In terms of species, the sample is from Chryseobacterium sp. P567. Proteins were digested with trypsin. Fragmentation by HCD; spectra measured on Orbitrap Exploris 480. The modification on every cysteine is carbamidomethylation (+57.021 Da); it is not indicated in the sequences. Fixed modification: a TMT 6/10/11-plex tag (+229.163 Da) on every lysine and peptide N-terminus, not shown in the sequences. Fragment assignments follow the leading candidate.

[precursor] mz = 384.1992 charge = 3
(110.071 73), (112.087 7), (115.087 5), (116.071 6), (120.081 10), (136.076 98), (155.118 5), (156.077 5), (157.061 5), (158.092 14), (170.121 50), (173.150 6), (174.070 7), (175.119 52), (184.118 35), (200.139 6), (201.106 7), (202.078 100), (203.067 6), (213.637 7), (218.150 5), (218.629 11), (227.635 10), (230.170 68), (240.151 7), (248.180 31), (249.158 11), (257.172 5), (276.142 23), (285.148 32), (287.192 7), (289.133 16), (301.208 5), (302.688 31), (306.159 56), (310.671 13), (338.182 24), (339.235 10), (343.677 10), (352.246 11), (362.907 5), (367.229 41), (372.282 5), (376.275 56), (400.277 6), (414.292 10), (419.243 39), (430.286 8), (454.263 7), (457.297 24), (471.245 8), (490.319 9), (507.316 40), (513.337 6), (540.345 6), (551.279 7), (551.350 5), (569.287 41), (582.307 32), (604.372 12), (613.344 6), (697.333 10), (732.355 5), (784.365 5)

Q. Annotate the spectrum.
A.
y1	175.119
y2	306.159
y3	419.243
y4	582.307
y5	697.333
y6	784.365
b1	367.229
b1(2+)	184.118
b2	454.263
b2(2+)	227.635
b3	569.287
b3(2+)	285.148
b4	732.355
y1-NH3	158.092
y2-NH3	289.133
b2-H2O(2+)	218.629
b3-H2O	551.279
b3-H2O(2+)	276.142
a1	339.235
int(SD)	203.067
H immonium	110.071
R-NH3 immonium	112.087
Y immonium	136.076
tag ion	230.170

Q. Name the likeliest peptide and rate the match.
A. HSDYIMR
Chance of being right: 0.99

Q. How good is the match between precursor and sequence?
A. The calculated m/z equals 384.2007; accordingly, the error equals -4.0 ppm.

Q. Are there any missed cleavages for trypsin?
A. None present.

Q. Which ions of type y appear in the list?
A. y1, y2, y3, y4, y5 and y6.